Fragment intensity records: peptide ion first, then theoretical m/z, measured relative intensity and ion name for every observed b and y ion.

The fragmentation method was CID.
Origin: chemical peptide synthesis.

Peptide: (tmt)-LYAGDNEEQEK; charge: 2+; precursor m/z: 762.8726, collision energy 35
276.155|97 [y2] 343.254|219 [b1] 388.675|24 [y6++] 404.214|73 [y3]
446.188|49 [y7++] 506.318|414 [b2] 510.217|24 [y9++] 533.257|195 [y4]
577.355|341 [b3] 591.749|49 [y10++] 634.376|341 [b4] 662.299|73 [y5]
749.403|999 [b5] 776.342|439 [y6] 863.446|219 [b6] 891.369|219 [y7]
948.391|146 [y8] 992.489|585 [b7] 1019.428|171 [y9] 1121.531|779 [b8]
1182.491|244 [y10] 1249.590|390 [b9] 1378.632|268 [b10]

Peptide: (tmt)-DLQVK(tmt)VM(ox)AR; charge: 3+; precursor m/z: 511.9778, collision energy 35
175.119|143 [y1] 246.156|83 [y2] 246.634|71 [y4++] 345.197|606 [b1]
393.191|71 [y3] 425.263|95 [y5++] 458.281|178 [b2] 474.797|178 [y6++]
521.837|951 [b5++] 538.826|83 [y7++] 571.371|654 [b6++] 586.340|238 [b3]
595.368|999 [y8++] 644.889|464 [b7++] 680.407|725 [b8++] 685.408|83 [b4]
849.518|12 [y5]

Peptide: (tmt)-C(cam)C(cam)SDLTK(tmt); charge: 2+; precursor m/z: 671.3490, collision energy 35
376.276|200 [y1] 390.201|130 [b1] 476.752|10 [y6++] 477.323|140 [y2]
550.232|80 [b2] 590.407|809 [y3] 637.264|60 [b3] 705.434|80 [y4]
752.290|999 [b4] 792.466|120 [y5] 865.375|120 [b5] 952.497|200 [y6]
966.422|120 [b6]

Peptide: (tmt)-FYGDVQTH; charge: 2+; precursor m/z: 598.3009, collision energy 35
257.124|500 [y2] 328.654|30 [y6++] 377.239|120 [b1] 385.183|50 [y3]
484.251|799 [y4] 540.302|80 [b2] 656.300|30 [y6] 712.350|999 [b4]
811.419|250 [b5] 819.363|50 [y7] 939.477|400 [b6] 1040.525|310 [b7]

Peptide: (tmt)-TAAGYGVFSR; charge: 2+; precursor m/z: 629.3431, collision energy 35
262.151|110 [y2] 331.218|919 [b1] 393.201|160 [y7++] 402.255|999 [b2]
409.219|200 [y3] 428.719|10 [y8++] 464.238|20 [y9++] 473.292|879 [b3]
508.288|100 [y4] 530.314|719 [b4] 565.309|470 [y5]

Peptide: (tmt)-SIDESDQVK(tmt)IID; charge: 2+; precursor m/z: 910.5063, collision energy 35
317.202|40 [b1] 430.286|70 [b2] 472.803|10 [y6++] 545.313|430 [b3]
573.832|20 [y8++] 638.353|30 [y9++] 674.356|110 [b4] 717.471|200 [y4]
730.904|909 [b9++] 752.409|380 [y11++] 761.388|50 [b5] 787.445|999 [b10++]
816.539|50 [y5] 843.988|989 [b11++] 876.415|460 [b6] 944.598|240 [y6]
1004.473|90 [b7] 1059.625|40 [y7] 1103.542|110 [b8] 1146.657|110 [y8]
1275.699|280 [y9] 1390.726|70 [y10] 1503.810|40 [y11]